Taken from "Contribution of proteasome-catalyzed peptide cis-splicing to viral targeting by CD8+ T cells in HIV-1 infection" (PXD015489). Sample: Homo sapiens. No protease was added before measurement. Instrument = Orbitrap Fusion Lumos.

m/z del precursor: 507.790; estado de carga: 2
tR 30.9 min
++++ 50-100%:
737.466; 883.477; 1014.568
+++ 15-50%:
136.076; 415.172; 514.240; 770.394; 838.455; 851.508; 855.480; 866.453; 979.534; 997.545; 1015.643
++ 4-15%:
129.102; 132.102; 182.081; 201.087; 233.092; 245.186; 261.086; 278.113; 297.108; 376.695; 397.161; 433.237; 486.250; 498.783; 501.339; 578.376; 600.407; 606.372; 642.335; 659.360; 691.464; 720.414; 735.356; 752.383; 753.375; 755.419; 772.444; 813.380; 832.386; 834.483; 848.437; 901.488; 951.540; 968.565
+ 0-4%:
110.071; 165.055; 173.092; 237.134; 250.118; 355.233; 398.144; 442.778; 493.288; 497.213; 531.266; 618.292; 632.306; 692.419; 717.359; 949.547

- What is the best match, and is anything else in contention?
  YNHVKQLL, confident

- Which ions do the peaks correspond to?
  1014.568: parent
737.466: y6
883.477: b7
855.480: a7
770.394: b6
866.453: b7-NH3
851.508: y7
415.172: b3
136.076: imm(Y)
514.240: b4
501.339: y4
752.383: b6-H2O
600.407: y5
245.186: y2
642.335: b5
278.113: b2
132.102: y1
834.483: y7-NH3
261.086: b2-NH3
498.783: parent-H2O++
376.695: b6-H2O++
433.237: b7-H2O++
397.161: b3-H2O
237.134: int HV
355.233: y3-H2O
398.144: b3-NH3
497.213: b4-NH3
110.071: imm(H)
250.118: a2
493.288: int HVKQ
Another precursor seems to contribute: AEMKSAVDY (2+, m/z 507.23): y1 182.081, b2 201.087, y2 297.108, b6 618.292, b7 717.359, y7 813.380, b8 832.386